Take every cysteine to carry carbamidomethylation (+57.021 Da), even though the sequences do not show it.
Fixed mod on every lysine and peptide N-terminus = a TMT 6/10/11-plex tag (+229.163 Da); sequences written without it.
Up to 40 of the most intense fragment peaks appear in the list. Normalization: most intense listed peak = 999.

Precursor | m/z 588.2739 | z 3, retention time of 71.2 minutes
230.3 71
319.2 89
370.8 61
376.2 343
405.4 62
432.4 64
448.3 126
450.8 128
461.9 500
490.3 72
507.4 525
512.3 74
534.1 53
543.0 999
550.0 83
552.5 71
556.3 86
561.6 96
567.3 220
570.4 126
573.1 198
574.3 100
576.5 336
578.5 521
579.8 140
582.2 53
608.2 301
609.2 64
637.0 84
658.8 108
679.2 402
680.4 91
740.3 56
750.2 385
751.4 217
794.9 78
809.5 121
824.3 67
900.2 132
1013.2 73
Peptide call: AFYECLAACEGSR
Probability: 0.99
Next best: n/a
Molecular formula: C72[13C]4H116N19[15N]O24S2
Matched intensity: 60%
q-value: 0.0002
Protein: Cartilage-associated protein (CRTAP, O75718)
Location: 239-251
Species: Homo sapiens
Order taken from the database: A1-Y3, C9-E10, G11-S12
Fragment ions: 319.2 y3, 608.2 y5, 679.2 y6, 750.2 y7, 432.4 y8^2+, 512.3 y9^2+, 576.5 y10^2+, 740.3 b4, 370.8 b4^2+, 900.2 b5, 450.8 b5^2+, 507.4 b6^2+, 543.0 b7^2+, 578.5 b8^2+, 794.9 b12^2+, 448.3 b2 or y4, 609.2 y5 iso1, 680.4 y6 iso1

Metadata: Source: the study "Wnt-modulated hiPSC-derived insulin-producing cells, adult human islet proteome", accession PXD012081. organism=Homo sapiens. Recorded for this sample: run type: fraction series; material: hiPSC-derived pancreatic endocrine cells and adult pancreatic islets (mixed in TMT pool); extract: basic pH reversed-phase peptide fraction. Digest: trypsin. MS2 spectra: CID, acquired on Orbitrap Fusion. MS2 resolution: low (0.5 m/z tolerance).